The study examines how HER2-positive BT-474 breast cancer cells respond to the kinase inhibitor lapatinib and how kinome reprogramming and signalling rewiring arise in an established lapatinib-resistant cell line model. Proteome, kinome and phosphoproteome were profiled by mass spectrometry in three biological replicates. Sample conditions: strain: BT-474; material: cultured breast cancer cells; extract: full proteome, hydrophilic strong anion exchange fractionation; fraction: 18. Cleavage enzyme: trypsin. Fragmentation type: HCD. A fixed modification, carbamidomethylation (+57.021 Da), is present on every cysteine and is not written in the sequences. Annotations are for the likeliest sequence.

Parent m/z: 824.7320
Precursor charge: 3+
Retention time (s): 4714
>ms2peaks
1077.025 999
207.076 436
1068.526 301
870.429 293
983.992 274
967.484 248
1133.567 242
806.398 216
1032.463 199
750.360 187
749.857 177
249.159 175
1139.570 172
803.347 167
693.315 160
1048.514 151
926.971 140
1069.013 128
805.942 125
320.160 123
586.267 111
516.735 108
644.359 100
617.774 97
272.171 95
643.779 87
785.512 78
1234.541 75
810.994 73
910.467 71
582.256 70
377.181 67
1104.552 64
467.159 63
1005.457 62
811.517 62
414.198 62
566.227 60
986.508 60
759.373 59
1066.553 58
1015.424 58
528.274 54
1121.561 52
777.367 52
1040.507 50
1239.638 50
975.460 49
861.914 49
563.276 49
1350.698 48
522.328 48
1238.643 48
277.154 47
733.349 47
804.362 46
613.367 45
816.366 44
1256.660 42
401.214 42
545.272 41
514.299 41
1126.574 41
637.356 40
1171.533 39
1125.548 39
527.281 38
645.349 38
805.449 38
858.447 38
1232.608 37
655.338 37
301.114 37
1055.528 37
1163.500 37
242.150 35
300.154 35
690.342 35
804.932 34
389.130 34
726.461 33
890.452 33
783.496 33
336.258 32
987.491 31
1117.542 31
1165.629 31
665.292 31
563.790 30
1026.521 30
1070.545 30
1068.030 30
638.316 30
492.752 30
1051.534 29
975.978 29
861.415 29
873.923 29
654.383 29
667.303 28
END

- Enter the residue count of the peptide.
  20 residues long.

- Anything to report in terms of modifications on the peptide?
  Yes, it has carbamylation on the N-terminus.

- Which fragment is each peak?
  {"803.347": "y(6)", "1015.424": "y(8)", "1171.533": "y(9)", "586.267": "y(9)^2+", "643.779": "y(10)^2+", "693.315": "y(11)^2+", "749.857": "y(12)^2+", "806.398": "y(13)^2+", "870.429": "y(14)^2+", "926.971": "y(15)^2+", "983.992": "y(16)^2+", "1048.514": "y(17)^2+", "1077.025": "y(18)^2+", "1133.567": "y(19)^2+", "207.076": "b(1)", "320.160": "b(2)", "377.181": "b(3)", "733.349": "b(6)", "861.415": "b(7)", "861.914": "y(14)-NH3^2+", "1070.545": "b(9)-NH3", "987.491": "b(17)-NH3^2+", "242.150": "internal LQ", "300.154": "internal IGE", "301.114": "internal GEN", "414.198": "internal IGEN", "750.360": "y(12)^2+ 13C"}

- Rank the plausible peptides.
  (carb)-YIGENLQLLVDRPDGTYCFR
Chance of being right: 99%

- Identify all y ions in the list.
  y6, y8, y9, y10, y11, y12, y13, y14, y15, y16, y17, y18 and y19.

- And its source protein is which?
  60S ribosome subunit biogenesis protein NIP7 homolog (NIP7, Q9Y221), residues 19 to 38.